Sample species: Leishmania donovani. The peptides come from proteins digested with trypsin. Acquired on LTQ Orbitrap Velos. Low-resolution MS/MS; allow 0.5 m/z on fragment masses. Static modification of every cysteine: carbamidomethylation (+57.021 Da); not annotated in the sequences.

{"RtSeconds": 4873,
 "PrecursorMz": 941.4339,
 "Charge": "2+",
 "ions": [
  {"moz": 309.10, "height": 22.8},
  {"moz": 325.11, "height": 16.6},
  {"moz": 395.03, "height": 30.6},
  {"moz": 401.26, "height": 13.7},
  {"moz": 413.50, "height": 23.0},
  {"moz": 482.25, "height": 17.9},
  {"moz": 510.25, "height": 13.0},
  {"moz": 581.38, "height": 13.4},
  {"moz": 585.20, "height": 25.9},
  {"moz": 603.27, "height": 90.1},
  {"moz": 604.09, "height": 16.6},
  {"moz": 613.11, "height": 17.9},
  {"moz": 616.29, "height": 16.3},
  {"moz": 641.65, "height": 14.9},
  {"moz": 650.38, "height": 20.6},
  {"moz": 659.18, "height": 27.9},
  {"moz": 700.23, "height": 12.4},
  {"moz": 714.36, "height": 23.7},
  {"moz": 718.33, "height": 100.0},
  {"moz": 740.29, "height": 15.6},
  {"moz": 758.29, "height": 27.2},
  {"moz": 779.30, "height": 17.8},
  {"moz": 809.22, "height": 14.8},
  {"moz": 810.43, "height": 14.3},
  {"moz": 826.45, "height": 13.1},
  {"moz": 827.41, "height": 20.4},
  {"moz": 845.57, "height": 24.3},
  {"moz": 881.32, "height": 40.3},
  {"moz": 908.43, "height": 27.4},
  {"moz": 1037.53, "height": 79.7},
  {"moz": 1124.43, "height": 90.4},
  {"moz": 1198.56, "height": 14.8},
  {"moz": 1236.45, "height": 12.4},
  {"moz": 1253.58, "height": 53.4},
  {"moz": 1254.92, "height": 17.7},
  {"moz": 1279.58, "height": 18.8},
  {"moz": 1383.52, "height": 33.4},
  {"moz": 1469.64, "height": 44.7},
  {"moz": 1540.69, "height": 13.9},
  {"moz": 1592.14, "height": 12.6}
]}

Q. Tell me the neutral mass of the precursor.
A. In daltons, 1880.853, from (m/z − 1.00728) × 2.

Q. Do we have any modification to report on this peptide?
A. No, none to report.

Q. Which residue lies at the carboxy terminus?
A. Arginine, written R.

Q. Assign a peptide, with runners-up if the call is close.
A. VLEASEESVGYDAQNDR
P(correct): 98%

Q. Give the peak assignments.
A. 718.33 (y6), 1124.43 (y10), 603.27 (y5), 1037.53 (y9), 1253.58 (y11), 1469.64 (y13), 881.32 (y7), 758.29 (b7), 585.20 (y5-H2O), 845.57 (b8), 413.50 (b4), 827.41 (b8-H2O), 1279.58 (b12), 482.25 (b5-H2O), 604.09 (y5 isotope), 740.29 (b7-H2O), 1540.69 (y14), 826.45 (y15-H2O^2+), 510.25 (y9-H2O^2+), 1236.45 (y11-NH3), 700.23 (y6-H2O)